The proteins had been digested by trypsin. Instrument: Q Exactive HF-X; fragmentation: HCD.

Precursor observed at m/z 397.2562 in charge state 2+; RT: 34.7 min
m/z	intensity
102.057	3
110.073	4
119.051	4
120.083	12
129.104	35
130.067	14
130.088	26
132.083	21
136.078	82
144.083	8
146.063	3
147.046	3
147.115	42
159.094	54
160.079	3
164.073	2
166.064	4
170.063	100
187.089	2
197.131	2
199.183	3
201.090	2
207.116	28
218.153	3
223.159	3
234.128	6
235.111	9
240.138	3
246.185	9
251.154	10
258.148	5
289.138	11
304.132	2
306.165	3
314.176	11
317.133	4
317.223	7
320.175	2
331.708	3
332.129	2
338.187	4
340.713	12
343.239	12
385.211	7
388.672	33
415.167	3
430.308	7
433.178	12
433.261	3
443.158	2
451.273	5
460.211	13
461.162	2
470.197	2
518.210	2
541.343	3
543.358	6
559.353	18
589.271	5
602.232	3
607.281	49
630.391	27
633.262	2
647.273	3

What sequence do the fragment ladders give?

With a charge of 2+, the precursor at m/z 397.2562 amounts to 792.498 Da as a neutral molecule.

y ladder (C-terminus first), start = water + proton (19.018):
y1 147.115: +128.097 = K
y2 246.185: +99.070 = V
y3 343.239: +97.054 = P
y5 543.358: +200.119 = a gap consistent with L/I + S, or T + V
End of the y ladder to MH+: 250.15 = a gap consistent with H + L/I

b series from the N-terminal end, starting value H+ (1.007):
b2 251.154: +250.147 = a gap consistent with H + L/I
b3 338.187: +87.033 = S
b4 451.273: +113.086 = L/I
Gap from the last b ion to MH+ - H2O: 324.22 = a gap that this step does not resolve

Result: {250.147}SLPVK, incomplete where a mass is shown. L is written for L/I.

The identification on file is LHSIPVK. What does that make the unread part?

LH accounts for the 250.147 gap (calc. 250.143).
Its calculated mass is 792.486 Da, and the precursor gives 792.498.

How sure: confident, 99%
Marked peaks: {"147.115": "y1", "246.185": "y2", "343.239": "y3", "543.358": "y5", "340.713": "y6^2", "251.154": "b2", "338.187": "b3", "451.273": "b4", "129.104": "y1-18", "130.088": "y1-17", "331.708": "y6-18^2", "320.175": "b3-18", "433.261": "b4-18", "223.159": "a2", "110.073": "H immonium"}